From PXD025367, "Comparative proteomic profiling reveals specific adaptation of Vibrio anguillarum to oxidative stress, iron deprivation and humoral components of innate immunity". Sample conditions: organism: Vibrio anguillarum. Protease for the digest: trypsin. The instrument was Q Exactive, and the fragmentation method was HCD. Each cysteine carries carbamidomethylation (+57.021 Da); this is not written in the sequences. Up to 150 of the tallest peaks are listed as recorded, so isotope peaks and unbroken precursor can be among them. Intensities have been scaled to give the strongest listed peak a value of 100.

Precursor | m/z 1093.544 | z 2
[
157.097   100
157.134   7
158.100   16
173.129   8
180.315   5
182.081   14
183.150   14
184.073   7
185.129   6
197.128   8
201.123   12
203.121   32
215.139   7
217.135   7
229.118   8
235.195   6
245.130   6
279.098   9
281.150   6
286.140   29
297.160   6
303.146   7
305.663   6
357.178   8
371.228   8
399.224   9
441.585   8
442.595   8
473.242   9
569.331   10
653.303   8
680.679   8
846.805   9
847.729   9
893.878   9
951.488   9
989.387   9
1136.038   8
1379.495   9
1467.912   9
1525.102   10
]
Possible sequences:
* GVEIVAINDPFIDLDYMVY - 85%
Mods: none
Molecular formula: C102H152N20O31S
Share of listed intensity explained: 42%
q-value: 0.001
Observed mass: 2185.073 Da
Cleavage: one end was not made by the enzyme
Fragment ions: 182.081 = y1, 281.150 = y2, 157.097 = b2, 286.140 = b3, 399.224 = b4, 569.331 = b6, 371.228 = a4, 473.242 = DPFI internal, 158.100 = b2 M+1